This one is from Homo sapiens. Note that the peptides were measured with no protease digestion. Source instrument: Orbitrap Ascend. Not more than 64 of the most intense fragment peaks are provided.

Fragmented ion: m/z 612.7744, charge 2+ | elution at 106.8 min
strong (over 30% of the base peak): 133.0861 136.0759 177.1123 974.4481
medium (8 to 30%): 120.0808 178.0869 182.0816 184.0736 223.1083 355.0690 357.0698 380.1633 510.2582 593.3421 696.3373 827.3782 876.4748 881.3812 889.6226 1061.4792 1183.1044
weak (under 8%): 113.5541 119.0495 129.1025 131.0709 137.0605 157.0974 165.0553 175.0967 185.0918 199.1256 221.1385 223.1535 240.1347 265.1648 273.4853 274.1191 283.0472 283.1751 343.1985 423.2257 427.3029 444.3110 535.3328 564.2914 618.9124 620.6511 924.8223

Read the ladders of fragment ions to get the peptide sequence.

The precursor ion (m/z 612.7744, charge 2+) has a neutral mass of 1223.534 Da.

The y ladder begins at 19.018 (water plus a proton) and is read from the C-terminus:
y(n) 423.2257: +404.2079 = a stretch of undetermined residues
y(n) 510.2582: +87.0325 = S
y(n) 696.3373: +186.0791 = W
y(n) 827.3782: +131.0409 = M
y(n) 974.4481: +147.0699 = F
y(n) 1061.4792: +87.0311 = S
Delta mass, final y ion to intact peptide (MH+): 163.06 = Y

Combined: YSFMWS<404.2079>. These steps give only the mass of each gap.

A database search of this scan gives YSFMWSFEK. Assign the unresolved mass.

- FEK: calculated 404.206, observed 404.2079
Whole peptide: calculated 1223.532 Da, measured 1223.534.

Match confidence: high
Assignments: immonium Y (136.0759) | y7 (974.4481) | immonium F (120.0808) | y8 (1061.4792) | y6 (827.3782) | y5 (696.3373) | a2 (223.1083) | y4 (510.2582) | b3-H2O (380.1633) | y3 (423.2257) | y1-H2O (129.1025)